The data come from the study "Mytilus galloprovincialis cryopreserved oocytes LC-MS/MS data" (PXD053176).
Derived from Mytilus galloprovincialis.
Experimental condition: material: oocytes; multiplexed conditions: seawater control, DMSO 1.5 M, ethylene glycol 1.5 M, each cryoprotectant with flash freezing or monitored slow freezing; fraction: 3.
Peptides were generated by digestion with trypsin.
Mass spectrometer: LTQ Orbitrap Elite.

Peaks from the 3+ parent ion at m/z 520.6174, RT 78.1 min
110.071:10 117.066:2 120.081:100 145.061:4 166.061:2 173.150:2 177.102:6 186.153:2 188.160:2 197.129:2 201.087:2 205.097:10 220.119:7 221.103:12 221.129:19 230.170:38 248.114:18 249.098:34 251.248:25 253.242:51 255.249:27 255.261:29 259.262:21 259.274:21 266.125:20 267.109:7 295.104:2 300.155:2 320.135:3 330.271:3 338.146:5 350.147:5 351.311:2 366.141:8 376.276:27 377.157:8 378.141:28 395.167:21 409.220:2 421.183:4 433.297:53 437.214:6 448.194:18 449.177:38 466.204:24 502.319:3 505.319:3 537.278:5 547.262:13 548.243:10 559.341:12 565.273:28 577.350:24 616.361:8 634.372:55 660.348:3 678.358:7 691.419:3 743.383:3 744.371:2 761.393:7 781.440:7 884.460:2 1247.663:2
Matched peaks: y1+ +K(tmt) 376.276 | y2+ +G 433.297 | y4+ +GS 577.350 | y5+ +G 634.372 | y6+ +F 781.440 | b2+ +QH 266.125 | b3+ +E 395.167 | b4+ +A 466.204 | b5+ +V 565.273 | b6+ +I 678.358 | y3-H2O+ 502.319 | y4-H2O+ 559.341 | y5-H2O+ 616.361 | b2-H2O+ 248.114 | b2-NH3+ 249.098 | b3-H2O+ 377.157 | b3-NH3+ 378.141 | b4-H2O+ 448.194 | b4-NH3+ 449.177 | b5-H2O+ 547.262 | b5-NH3+ 548.243 | b6-H2O+ 660.348 | b7-H2O+ 761.393 | a5+ 537.278 | GS-CO internal 117.066 | GS internal 145.061 | FG-CO internal 177.102 | EA internal 201.087 | FG internal 205.097 | HE internal 267.109 | EAV internal 300.155 | HEA-H2O internal 320.135 | HEA internal 338.146 | HEAV internal 437.214 | imm(H) 110.071 | imm(F) 120.081 | cleaved tag 230.170
Match: QHEAVITFGGSGK(tmt)
Confidence: 99%
Molecular formula: C66[13C]4H111N18[15N]O21 | Intensity explained: 72% | Bonds covered: 10 of 12 | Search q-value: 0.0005 | Organism: Mytilus galloprovincialis | Residues whose order the peaks leave open: Q1-H2, G10-S11